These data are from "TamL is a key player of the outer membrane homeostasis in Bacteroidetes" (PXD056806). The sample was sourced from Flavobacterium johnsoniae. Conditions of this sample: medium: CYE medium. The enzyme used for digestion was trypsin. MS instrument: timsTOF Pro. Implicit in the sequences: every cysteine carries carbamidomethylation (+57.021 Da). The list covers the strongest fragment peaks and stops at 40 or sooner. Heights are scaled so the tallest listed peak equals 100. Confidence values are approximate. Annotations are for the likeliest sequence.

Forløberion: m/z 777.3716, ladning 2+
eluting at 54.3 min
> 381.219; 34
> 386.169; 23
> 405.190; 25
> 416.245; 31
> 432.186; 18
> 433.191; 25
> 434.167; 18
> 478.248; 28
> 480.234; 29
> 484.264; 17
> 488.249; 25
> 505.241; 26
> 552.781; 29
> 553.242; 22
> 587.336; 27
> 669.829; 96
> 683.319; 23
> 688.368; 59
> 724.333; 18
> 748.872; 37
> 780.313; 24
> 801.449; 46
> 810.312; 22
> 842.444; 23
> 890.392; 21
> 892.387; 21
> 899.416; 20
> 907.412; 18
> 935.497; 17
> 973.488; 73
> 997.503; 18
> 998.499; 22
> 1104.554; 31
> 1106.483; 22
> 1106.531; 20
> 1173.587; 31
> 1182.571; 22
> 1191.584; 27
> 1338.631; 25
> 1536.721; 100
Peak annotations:
* 587.34 = y5
* 688.37 = y6
* 801.45 = y7
* 973.49 = y9
* 1104.55 = y10
* 552.78 = y10^2+
* 1191.58 = y11
* 1338.63 = y12
* 669.83 = y12^2+
* 478.25 = y9-H2O^2+
* 1173.59 = y11-H2O
* 432.19 = b4-H2O
Candidate: TNFSMN[+0.9840]GLTGNQIR
Assignment confidence: probable, 85%
Other candidates: n/a
Modified residues: deamidation on N6
Molecular formula: C64H104N20O23S
Mass error: -1.1 ppm
Backbone bonds with an ion: 7 of 13
Protein: TonB-dependent receptor, plug (Fjoh_3179, A5FF33)
Measured neutral mass: 1552.729 Da